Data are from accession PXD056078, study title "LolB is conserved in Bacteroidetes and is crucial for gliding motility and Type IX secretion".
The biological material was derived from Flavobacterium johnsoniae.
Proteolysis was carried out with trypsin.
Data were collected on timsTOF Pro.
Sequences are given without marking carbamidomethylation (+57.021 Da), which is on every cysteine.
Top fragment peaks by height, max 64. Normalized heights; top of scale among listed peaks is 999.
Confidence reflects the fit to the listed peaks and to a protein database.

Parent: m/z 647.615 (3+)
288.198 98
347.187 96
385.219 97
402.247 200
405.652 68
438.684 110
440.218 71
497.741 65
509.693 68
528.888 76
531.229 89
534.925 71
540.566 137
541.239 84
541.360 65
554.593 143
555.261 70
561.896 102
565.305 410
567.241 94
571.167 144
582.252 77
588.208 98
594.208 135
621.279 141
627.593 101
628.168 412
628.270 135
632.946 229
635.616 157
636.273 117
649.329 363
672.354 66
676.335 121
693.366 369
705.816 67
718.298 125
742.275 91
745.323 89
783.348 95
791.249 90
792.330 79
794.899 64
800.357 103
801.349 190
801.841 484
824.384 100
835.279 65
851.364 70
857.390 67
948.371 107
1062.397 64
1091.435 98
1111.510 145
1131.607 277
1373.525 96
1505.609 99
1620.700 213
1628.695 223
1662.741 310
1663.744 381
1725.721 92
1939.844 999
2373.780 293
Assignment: YNPDTGYLNGEQYNIR + an aluminium ion in place of three protons (+23.958 Da) (site open)
Chance of being right: 0.90
Protein match: TonB-dependent Receptor Plug Domain (SAMN05444388_10978, A0A1M5S0F2)
Protein positions: 346-361
Taxon: Flavobacterium johnsoniae
What each peak is: 288.198 is y2, 402.247 is y3, 565.305 is y4, 693.366 is y5, 347.187 is y5^2+, 440.218 is y7^2+, 1663.744 is y14, 835.279 is b7, 948.371 is b8, 1062.397 is b9, 385.219 is y3-NH3, 676.335 is y5-NH3